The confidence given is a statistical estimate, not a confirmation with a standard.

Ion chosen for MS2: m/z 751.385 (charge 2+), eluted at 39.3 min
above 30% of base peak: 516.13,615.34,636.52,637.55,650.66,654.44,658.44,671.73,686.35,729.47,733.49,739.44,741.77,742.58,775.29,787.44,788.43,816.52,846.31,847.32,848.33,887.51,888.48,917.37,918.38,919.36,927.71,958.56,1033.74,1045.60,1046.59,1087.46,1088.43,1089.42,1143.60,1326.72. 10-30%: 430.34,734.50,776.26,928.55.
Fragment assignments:
- 430.34: y4
- 615.34: b8
- 658.44: y6
- 686.35: b9
- 729.47: y7
- 816.52: y8
- 887.51: y9
- 888.48: y9 iso1
- 958.56: y10
- 1045.60: y11
- 1046.59: y11 iso1
- 1143.60: b14
Peptide matches: {"AAADGASAASAEVAALR": "high"}
Elemental formula: C61H104N20O24 | Calculated mass: 1500.7532 Da | Share of listed intensity explained: 33% | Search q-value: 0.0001 | Organism: Chlamydomonas reinhardtii | Measured neutral mass: 1500.755 Da | Order not shown by the fragments: A1-A6, E12-V13, A15-R17

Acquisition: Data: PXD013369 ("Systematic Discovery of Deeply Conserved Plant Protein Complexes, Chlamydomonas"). Sample from Chlamydomonas reinhardtii. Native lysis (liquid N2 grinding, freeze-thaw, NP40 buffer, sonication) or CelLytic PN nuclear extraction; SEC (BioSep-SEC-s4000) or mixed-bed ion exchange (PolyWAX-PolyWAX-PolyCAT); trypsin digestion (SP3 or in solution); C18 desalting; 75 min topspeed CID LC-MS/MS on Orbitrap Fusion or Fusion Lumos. Conditions of this sample: run type: fraction series; material: whole cells; fraction: 50. Proteins were cut into peptides with trypsin. The experiment used CID for fragmentation. Fragment tolerance: 0.5 m/z.